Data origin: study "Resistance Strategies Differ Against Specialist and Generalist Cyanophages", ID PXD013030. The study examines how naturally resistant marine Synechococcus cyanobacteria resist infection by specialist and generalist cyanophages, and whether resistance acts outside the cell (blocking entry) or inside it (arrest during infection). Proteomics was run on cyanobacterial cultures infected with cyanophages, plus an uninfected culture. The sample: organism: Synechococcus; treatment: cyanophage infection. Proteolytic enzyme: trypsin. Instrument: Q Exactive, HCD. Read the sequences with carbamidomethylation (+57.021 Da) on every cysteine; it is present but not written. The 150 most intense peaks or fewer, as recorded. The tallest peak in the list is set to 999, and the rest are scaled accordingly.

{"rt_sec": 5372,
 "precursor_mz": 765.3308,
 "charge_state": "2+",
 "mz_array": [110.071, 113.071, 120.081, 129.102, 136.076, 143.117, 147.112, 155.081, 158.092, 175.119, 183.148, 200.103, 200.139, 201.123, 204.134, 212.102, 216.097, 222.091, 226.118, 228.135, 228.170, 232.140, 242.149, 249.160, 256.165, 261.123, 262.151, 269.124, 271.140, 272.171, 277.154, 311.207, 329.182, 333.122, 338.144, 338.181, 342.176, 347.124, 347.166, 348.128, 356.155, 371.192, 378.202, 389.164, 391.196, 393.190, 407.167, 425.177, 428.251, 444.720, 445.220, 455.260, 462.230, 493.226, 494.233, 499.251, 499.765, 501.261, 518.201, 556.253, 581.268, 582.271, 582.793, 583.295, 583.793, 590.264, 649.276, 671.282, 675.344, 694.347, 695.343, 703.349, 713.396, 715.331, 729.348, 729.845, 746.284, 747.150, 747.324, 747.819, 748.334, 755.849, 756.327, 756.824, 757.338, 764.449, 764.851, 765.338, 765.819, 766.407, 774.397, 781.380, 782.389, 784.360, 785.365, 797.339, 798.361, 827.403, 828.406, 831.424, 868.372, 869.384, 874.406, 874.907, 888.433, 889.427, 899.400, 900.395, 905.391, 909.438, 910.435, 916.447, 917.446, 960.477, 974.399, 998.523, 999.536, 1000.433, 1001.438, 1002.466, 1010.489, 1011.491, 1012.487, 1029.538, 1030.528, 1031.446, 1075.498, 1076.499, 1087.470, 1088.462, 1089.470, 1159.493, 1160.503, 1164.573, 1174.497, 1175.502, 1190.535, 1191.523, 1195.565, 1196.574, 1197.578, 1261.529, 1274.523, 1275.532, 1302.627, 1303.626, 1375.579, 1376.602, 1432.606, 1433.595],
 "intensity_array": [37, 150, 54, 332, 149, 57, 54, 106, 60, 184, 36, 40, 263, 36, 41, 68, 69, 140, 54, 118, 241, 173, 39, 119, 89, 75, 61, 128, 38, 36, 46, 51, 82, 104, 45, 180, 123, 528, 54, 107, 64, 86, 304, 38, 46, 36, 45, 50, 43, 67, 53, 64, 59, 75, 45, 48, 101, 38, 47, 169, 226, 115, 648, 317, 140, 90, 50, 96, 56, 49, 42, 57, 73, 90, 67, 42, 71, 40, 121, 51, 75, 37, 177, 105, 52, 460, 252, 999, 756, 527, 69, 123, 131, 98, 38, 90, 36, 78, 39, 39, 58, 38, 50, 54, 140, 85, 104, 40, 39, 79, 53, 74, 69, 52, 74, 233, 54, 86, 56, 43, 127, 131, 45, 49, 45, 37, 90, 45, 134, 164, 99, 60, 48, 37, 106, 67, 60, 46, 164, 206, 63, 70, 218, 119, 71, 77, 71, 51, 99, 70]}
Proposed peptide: PGGGSSSTDIDYMSR
Posterior probability: 99%
Modifications: none; Chemical formula: C61H96N18O26S; Calculated mass: 1528.6464 Da; Intensity explained: 16%; Bond coverage: 14 of 14; Observed mass: 1528.647 Da; Specificity: one end was not made by the enzyme; Residues the ladder does not order: none
Annotated peaks: y1 175.119, y2 262.151, y3 393.190, y4 556.253, y5 671.282, y6 784.360, y7 899.400, y8 1000.433, y9 1087.470, y10 1174.497, y11 1261.529, y13 1375.579, y14 1432.606, b2 155.081, b3 212.102, b4 269.124, b5 356.155, b9 746.284, b11 974.399, y1-NH3 158.092, b5-H2O 338.144, b6-H2O 425.177, precursor-H2O++ 756.327, Y immonium 136.076, precursor-H2O++ iso1 756.824, y6 iso1 785.365, y7 iso1 900.395, y8 iso1 1001.438, y10 iso1 1175.502